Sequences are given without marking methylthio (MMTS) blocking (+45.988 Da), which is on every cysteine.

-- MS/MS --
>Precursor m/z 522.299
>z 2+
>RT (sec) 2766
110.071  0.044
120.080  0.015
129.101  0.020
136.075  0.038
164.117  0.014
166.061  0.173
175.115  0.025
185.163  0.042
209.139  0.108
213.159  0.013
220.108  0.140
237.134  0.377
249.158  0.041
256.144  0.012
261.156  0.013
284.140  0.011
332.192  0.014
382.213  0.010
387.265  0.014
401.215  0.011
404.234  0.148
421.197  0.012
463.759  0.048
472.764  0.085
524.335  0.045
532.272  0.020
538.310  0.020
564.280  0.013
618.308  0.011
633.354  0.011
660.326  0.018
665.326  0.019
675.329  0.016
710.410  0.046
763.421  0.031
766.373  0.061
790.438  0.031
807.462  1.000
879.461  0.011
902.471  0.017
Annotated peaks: 110.071: Imm-H, 185.163: internal VL-CO, 209.139: a2, 213.159: internal VL, 237.134: b2, 256.144: internal PW-CO, 284.140: internal PW, 404.234: y6²⁺, 421.197: internal HPW, 472.764: y7²⁺, 524.335: y4, 633.354: internal PWHVL, 710.410: y5, 790.438: y6-NH3, 807.462: y6
Sequences that fit:
1. VHPWHVLR, firm
Share of listed intensity explained: 71%
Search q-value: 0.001
Precursor neutral mass: 1042.583 Da

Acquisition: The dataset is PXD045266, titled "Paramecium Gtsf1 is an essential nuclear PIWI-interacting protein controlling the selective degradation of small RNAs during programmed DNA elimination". Taxonomy: Paramecium triaurelia. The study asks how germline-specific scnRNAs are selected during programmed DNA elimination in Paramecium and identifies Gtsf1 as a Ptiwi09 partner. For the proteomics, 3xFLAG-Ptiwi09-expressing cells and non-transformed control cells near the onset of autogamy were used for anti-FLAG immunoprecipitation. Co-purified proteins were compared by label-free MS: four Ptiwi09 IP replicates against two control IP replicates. The sample: strain: 51; material: whole cells; time: about 1.5 h before onset of autogamy; extract: anti-FLAG immunoprecipitation. The digest was prepared with trypsin. The experiment used LTQ Orbitrap Elite as its mass spectrometer.